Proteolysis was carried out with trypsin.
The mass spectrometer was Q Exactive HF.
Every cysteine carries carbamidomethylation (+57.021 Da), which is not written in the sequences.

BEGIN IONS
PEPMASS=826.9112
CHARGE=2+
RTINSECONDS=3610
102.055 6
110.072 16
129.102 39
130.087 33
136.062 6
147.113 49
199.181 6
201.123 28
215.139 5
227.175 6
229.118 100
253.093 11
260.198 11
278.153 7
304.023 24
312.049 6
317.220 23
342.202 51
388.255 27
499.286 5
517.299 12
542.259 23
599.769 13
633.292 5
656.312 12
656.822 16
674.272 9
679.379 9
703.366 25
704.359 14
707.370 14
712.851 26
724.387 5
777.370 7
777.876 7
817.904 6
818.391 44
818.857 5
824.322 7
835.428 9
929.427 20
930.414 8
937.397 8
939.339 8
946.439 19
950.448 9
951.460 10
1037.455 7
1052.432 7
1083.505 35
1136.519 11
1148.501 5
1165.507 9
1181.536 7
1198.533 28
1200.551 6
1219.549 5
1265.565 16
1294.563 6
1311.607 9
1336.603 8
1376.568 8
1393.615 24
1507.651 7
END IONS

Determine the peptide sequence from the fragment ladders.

The 2+ precursor ion, m/z 826.9112, has neutral mass 1651.808 Da.

The y series goes from the C-terminus, and its starting value is water plus a proton (19.018):
y1 147.113: +128.095 = K
y2 260.198: +113.085 = L/I
y3 317.220: +57.022 = G
y4 388.255: +71.035 = A
y5 517.299: +129.044 = E
y? 703.366: +186.067 = a gap (could be W, or A + D, or E + G, in either order)
y? 818.391: +115.025 = D
y? 946.439: +128.048 = Q
y? 1083.505: +137.066 = H
y? 1198.533: +115.028 = D
y? 1311.607: +113.074 = L/I
Last y ion to MH+: 341.21 = a gap (residues unknown)

b-ion series, N-terminus onward, starting at 1.007 (a proton):
b2 229.118: +228.111 = a gap (could be D + L/I, or E + V, or M + P, in either order)
b3 342.202: +113.084 = L/I
b? 707.370: +365.168 = a gap (residues unknown)
b? 835.428: +128.058 = Q
b? 950.448: +115.020 = D
b? 1136.519: +186.071 = a gap (could be W, or A + D, or E + G, in either order)
b? 1265.565: +129.046 = E
b? 1336.603: +71.038 = A
b? 1393.615: +57.012 = G
From the final b ion to the full peptide (MH+, water subtracted): 241.19 = a gap (could be K + L/I, in either order)

Sequence with mass gaps: (228.111 Da)LLDHQD(186.071 Da)EAGLK. Leu and Ile weigh the same, so both are written L.

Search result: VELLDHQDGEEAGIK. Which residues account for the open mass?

VE accounts for the 228.111 gap (calc. 228.111).
GE accounts for the 186.071 gap (calc. 186.064).
Its calculated mass is 1651.805 Da, and the precursor gives 1651.808.

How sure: 0.99
Fragment assignments: y1 (147.11); y2 (260.20); y3 (317.22); y4 (388.26); y5 (517.30); y7 (703.37); y8 (818.39); y9 (946.44); y10 (1083.51); y10²⁺ (542.26); y11 (1198.53); y11²⁺ (599.77); y12 (1311.61); y12²⁺ (656.31); y13²⁺ (712.85); y14²⁺ (777.37); b2 (229.12); b3 (342.20); b6 (707.37); b7 (835.43); b8 (950.45); b10 (1136.52); b11 (1265.57); b11²⁺ (633.29); b12 (1336.60); b13 (1393.62); y1-H2O (129.10); y1-NH3 (130.09); y5-H2O (499.29); y9-NH3 (929.43); a2 (201.12); a6 (679.38); precursor-H2O²⁺ (817.90); LL-CO internal (199.18); LL internal (227.18); DH internal (253.09); Imm-E (102.06); Imm-H (110.07); y14²⁺+i (777.88); b8+i (951.46)